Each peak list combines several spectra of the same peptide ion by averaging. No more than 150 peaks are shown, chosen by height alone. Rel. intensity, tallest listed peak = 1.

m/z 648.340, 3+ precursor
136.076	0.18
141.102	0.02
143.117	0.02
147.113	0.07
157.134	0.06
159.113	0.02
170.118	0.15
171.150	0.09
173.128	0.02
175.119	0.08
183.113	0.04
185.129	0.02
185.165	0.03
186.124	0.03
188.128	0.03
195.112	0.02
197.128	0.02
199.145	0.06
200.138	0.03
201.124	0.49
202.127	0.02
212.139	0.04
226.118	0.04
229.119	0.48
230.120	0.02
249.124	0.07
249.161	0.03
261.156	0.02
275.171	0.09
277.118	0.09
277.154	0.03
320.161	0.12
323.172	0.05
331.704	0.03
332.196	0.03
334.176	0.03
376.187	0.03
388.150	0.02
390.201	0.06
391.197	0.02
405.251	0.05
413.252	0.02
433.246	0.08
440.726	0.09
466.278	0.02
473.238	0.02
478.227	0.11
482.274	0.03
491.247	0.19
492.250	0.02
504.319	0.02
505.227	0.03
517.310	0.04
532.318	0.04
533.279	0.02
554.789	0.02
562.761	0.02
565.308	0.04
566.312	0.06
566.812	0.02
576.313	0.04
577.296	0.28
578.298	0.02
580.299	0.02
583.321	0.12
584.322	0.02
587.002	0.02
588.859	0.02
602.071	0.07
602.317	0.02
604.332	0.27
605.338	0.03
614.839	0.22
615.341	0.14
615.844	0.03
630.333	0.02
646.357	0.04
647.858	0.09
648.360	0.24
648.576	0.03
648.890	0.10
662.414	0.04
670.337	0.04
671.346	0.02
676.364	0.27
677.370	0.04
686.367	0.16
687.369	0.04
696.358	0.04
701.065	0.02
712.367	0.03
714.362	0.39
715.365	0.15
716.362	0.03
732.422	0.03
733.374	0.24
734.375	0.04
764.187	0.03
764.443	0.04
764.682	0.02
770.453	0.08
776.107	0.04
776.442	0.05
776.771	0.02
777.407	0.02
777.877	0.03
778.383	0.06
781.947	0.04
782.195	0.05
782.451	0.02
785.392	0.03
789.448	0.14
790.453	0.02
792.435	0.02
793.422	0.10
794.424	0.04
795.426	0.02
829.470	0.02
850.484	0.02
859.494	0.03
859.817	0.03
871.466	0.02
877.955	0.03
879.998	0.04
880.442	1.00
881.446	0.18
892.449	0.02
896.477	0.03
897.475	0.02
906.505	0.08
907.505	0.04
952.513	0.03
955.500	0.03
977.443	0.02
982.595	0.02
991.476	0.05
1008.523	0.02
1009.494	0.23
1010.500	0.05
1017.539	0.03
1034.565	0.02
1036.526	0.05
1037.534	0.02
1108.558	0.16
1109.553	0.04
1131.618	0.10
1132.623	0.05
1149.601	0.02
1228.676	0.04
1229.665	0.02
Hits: none found

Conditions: organism=Escherichia coli. The fragmentation method was HCD.